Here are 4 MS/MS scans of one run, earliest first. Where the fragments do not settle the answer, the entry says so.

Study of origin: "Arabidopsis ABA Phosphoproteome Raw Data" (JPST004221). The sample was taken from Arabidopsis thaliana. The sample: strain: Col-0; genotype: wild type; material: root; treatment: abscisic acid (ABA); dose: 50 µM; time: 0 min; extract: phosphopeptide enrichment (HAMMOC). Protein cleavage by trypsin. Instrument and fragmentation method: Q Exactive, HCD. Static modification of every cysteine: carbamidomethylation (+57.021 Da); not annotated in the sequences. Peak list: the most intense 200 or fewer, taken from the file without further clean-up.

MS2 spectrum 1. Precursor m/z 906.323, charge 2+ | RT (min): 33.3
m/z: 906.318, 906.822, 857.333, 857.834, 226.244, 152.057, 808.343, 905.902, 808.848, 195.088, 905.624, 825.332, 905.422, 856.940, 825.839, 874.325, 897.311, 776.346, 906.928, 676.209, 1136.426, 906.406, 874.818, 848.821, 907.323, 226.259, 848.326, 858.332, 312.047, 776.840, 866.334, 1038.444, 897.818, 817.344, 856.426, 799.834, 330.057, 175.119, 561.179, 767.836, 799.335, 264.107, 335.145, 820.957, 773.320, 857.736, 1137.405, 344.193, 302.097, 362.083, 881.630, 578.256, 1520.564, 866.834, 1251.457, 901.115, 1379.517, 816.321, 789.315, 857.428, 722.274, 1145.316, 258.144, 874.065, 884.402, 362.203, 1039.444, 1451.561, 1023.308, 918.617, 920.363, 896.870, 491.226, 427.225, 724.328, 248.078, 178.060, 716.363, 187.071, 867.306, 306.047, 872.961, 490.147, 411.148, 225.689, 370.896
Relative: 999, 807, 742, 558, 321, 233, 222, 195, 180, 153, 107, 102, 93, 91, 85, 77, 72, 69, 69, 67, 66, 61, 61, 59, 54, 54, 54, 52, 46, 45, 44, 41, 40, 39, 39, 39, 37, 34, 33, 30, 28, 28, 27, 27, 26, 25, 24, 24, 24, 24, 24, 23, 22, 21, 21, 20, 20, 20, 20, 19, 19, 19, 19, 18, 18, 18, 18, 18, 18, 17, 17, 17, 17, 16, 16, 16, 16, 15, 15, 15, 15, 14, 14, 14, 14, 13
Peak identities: 906.318 -> prec++ | 906.822 -> prec++ iso1 | 857.333 -> prec-H3PO4++ | 857.834 -> prec-H3PO4++ iso1 | 195.088 -> b2+ | 874.325 -> prec-CH4SO++ | 897.311 -> prec-H2O++ | 676.209 -> b7+ | 1136.426 -> b11+ | 907.323 -> prec++ iso2 | 858.332 -> prec-H3PO4++ iso2 | 1038.444 -> b11-H3PO4+ | 897.818 -> prec-H2O++ iso1 | 561.179 -> b6+ | 264.107 -> b3-H3PO4+ | 335.145 -> b4-H3PO4+ | 344.193 -> y3-H2O+ | 362.083 -> b3+ | 578.256 -> y5-H3PO4+ | 1251.457 -> y10+ | 1379.517 -> y12+ | 789.315 -> y6+ | 258.144 -> y2-NH3+ | 362.203 -> y3+ | 1039.444 -> b11-H3PO4+ iso1 | 1023.308 -> b10+ | 920.363 -> y7+ | 491.226 -> y4-H2O+ | 187.071 -> AD internal | 490.147 -> b5+
Candidate: HGS[Phospho]AGADSEMLS[Phospho]M[Oxidation]SQK, toss-up, 60% or HGS[Phospho]AGADSEMLSM[Oxidation]S[Phospho]QK, long shot, 35%
The doubt is over which residue is modified.

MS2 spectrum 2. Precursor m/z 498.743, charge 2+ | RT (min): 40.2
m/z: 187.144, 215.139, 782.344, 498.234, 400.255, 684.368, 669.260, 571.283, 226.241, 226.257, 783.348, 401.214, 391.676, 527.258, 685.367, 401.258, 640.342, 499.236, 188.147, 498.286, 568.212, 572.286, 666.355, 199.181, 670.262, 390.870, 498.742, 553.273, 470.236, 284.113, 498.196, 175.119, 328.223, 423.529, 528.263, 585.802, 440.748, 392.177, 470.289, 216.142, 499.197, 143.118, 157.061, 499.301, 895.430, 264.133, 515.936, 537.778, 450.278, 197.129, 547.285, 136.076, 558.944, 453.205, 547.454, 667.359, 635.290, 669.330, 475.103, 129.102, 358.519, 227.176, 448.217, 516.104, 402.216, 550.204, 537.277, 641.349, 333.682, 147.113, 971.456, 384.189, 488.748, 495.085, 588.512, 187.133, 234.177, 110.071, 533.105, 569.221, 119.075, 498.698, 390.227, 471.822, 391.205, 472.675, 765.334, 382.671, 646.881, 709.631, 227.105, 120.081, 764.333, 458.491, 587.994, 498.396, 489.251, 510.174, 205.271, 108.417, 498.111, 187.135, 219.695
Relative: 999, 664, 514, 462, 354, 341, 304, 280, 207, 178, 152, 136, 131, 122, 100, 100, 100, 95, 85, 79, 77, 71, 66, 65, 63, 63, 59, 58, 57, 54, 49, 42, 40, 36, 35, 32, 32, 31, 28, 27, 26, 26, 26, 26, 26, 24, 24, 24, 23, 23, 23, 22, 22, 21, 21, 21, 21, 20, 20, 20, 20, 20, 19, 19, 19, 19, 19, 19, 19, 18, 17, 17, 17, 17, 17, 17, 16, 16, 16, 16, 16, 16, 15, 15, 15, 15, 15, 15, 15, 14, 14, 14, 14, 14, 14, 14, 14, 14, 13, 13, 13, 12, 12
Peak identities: 187.144 -> a2+ | 215.139 -> b2+ | 782.344 -> y6+ | 684.368 -> y6-H3PO4+ | 669.260 -> y5+ | 571.283 -> y5-H3PO4+ | 783.348 -> y6+ iso1 | 401.214 -> y3+ | 391.676 -> y6++ | 685.367 -> y6-H3PO4+ iso1 | 188.147 -> a2+ iso1 | 568.212 -> y4+ | 572.286 -> y5-H3PO4+ iso1 | 199.181 -> LI-CO internal | 670.262 -> y5+ iso1 | 498.742 -> prec++ | 470.236 -> y4-H3PO4+ | 175.119 -> y1+ | 328.223 -> b3+ | 392.177 -> y6++ iso1 | 216.142 -> b2+ iso1 | 895.430 -> y7+ | 197.129 -> b2-H2O+ | 227.176 -> LI internal | 448.217 -> y7++ | 402.216 -> y3+ iso1 | 550.204 -> y4-H2O+ | 384.189 -> y3-NH3+ | 569.221 -> y4+ iso1 | 382.671 -> y6-H2O++ | 764.333 -> y6-H2O+
Candidate: TLITS[Phospho]PER, near certain, 99%

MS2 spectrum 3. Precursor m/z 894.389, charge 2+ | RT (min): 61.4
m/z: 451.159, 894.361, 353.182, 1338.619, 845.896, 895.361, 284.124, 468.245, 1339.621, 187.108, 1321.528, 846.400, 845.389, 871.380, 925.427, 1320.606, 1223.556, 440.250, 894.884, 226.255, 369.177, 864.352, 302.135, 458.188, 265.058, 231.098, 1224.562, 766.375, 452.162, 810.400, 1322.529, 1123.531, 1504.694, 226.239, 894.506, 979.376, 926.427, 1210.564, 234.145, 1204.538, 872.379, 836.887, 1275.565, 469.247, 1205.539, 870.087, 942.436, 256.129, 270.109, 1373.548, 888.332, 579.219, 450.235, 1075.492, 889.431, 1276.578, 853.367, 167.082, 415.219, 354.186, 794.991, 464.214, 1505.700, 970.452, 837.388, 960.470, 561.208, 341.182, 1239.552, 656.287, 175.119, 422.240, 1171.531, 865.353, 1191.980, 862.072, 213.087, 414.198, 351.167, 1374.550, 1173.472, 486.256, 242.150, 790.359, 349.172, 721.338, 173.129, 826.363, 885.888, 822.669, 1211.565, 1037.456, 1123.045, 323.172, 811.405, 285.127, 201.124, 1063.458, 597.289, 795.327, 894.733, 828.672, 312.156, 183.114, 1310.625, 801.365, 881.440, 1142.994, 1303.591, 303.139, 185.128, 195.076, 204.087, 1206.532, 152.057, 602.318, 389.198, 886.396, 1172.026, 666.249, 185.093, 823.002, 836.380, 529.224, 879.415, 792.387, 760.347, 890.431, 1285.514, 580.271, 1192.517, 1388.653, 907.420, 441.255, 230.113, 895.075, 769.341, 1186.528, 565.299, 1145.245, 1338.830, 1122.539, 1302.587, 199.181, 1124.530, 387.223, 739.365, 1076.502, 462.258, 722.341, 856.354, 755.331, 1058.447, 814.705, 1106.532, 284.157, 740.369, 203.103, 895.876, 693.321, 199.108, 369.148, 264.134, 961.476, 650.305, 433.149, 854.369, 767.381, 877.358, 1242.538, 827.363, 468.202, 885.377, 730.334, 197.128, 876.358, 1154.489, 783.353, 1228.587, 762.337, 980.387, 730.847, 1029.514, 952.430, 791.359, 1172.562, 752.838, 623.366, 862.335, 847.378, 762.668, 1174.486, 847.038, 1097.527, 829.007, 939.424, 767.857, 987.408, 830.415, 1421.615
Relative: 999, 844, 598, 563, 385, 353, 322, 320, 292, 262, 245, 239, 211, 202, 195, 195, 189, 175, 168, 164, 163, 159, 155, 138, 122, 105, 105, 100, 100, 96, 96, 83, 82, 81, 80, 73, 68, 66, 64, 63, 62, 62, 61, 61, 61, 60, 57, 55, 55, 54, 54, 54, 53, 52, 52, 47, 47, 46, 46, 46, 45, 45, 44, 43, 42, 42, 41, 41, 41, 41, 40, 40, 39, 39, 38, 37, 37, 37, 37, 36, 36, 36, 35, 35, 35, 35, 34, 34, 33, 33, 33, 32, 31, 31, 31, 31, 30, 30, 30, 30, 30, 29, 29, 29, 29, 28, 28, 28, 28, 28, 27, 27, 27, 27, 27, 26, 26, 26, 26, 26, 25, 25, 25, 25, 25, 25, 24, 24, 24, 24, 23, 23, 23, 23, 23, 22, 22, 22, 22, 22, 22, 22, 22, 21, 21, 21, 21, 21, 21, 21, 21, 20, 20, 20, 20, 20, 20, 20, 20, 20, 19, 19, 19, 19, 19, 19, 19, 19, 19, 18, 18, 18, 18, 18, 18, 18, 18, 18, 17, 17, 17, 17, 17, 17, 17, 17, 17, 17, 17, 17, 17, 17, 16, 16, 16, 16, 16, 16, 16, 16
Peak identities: 845.896 -> prec-H3PO4++ iso1 | 284.124 -> b3-H2O+ | 468.245 -> b5-H2O+ | 846.400 -> prec-H3PO4++ iso2 | 845.389 -> prec-H3PO4++ | 302.135 -> b3+ | 231.098 -> b2+ | 234.145 -> y2+ | 1204.538 -> y12-H3PO4+ | 1275.565 -> y13-H3PO4+ | 469.247 -> b5-H2O+ iso1 | 1205.539 -> y12-H3PO4+ iso1 | 1373.548 -> y13+ | 888.332 -> y8+ | 1075.492 -> y11-H3PO4+ | 889.431 -> y9-H3PO4+ | 1276.578 -> y13-H3PO4+ iso1 | 415.219 -> b4+ | 960.470 -> y10-H3PO4+ | 213.087 -> b2-H2O+ | 1374.550 -> y13+ iso1 | 1173.472 -> y11+ | 486.256 -> b5+ | 790.359 -> y8-H3PO4+ | 349.172 -> y3+ | 721.338 -> y7+ | 285.127 -> b3-H2O+ iso1 | 597.289 -> b6-H2O+ | 801.365 -> b8+ | 303.139 -> b3+ iso1 | 890.431 -> y9-H3PO4+ iso1 | 1388.653 -> y14-H3PO4+ | 387.223 -> a4+ | 1076.502 -> y11-H3PO4+ iso1 | 462.258 -> y4+ | 722.341 -> y7+ iso1 | 1058.447 -> y10+ | 203.103 -> a2+ | 961.476 -> y10-H3PO4+ iso1 | 885.377 -> prec-H2O++ | 783.353 -> b8-H2O+ | 791.359 -> y8-H3PO4+ iso1 | 1174.486 -> y11+ iso1 | 987.408 -> y9+
Candidate: TEALAEDAVS[Phospho]GSDLDSK, very likely, 85%

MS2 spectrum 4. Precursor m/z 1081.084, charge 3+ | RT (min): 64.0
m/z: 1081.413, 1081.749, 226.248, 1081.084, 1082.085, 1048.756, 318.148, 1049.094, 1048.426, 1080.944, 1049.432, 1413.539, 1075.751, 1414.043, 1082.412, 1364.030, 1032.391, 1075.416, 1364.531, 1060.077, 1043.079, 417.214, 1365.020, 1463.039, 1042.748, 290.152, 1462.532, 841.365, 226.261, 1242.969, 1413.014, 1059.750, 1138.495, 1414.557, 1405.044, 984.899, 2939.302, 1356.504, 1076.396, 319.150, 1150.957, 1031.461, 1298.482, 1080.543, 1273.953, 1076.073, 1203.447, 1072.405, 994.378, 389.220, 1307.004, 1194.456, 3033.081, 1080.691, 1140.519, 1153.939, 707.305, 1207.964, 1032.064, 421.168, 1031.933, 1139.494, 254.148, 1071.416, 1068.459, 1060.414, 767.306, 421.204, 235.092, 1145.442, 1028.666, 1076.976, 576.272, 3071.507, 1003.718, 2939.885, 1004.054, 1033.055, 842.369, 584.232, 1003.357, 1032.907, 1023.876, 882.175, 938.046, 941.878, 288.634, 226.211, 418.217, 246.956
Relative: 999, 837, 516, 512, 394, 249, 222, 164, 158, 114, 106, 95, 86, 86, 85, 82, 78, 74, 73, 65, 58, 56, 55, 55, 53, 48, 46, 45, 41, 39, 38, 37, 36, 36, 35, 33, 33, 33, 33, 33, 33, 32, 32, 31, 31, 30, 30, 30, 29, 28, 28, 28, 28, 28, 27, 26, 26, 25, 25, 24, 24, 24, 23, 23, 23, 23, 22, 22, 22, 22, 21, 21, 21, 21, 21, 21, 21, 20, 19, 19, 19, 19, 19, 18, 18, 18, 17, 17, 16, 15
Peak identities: 1048.756 -> prec-H3PO4+++ iso1 | 318.148 -> b3+ | 1049.094 -> prec-H3PO4+++ iso2 | 1048.426 -> prec-H3PO4+++ | 1049.432 -> prec-H3PO4+++ iso3 | 1413.539 -> y24-H3PO4++ | 1414.043 -> y24-H3PO4++ iso1 | 1364.030 -> y23-H3PO4++ | 1032.391 -> y26+++ iso1 | 1364.531 -> y23-H3PO4++ iso1 | 417.214 -> b4+ | 1463.039 -> y24++ iso1 | 290.152 -> a3+ | 1462.532 -> y24++ | 841.365 -> y6+ | 1413.014 -> y23++ | 984.899 -> y16++ | 319.150 -> b3+ iso1 | 389.220 -> a4+ | 1307.004 -> y22-H3PO4++ | 707.305 -> y11++ | 1207.964 -> y20++ | 1032.064 -> y26+++ | 421.168 -> y3+ | 254.148 -> b3-CH4SO+ | 1071.416 -> y8+ | 421.204 -> EKY internal | 235.092 -> y2+ | 842.369 -> y6+ iso1 | 584.232 -> y4+ | 418.217 -> b4+ iso1
Candidate: M[Oxidation]GLVNES[Phospho]DSEDSSEHDKDVDDEKYWSE, likely, 80% or M[Oxidation]GLVNESDS[Phospho]EDSSEHDKDVDDEKYWSE, long shot, 5%
The doubt is over which residue is modified.